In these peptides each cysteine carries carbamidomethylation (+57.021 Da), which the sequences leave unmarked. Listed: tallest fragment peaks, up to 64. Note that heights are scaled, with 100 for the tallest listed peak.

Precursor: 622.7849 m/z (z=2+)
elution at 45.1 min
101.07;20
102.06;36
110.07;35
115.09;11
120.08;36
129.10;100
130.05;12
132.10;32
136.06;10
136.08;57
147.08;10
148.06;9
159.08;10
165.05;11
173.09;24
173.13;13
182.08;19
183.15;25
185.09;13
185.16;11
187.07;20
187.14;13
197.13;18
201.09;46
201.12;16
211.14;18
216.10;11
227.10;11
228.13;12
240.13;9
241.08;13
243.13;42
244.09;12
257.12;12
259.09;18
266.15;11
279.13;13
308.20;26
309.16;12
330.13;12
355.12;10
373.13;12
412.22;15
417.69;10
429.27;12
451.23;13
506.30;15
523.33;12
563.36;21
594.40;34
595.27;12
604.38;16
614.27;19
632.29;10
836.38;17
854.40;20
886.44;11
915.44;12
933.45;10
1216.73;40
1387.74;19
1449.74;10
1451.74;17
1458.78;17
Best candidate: AEEPSVQGGEEL
Confidence: 0.90
Also possible: none close
PTMs: none | Monoisotopic mass: 1243.5568 Da | Error: -1.3 ppm | Share of listed intensity explained: 22% | Species: Mus musculus | Measured neutral mass: 1243.555 Da | Residues whose order the peaks leave open: A1-E2, P4-V6, Q7-E11
Annotation: imm Q (101.07); imm E (102.06); y1 (132.10); a2 (173.09); b2 (201.09); y2-H2O (243.13); b3 (330.13); b6-H2O (595.27); p-NH3^2 (614.27); y6 (632.29); y9 (915.44)

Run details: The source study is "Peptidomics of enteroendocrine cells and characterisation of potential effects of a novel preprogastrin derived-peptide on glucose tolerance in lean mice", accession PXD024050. The material is from Mus musculus. Undigested sample; no protease applied. Which instrument? Q Exactive.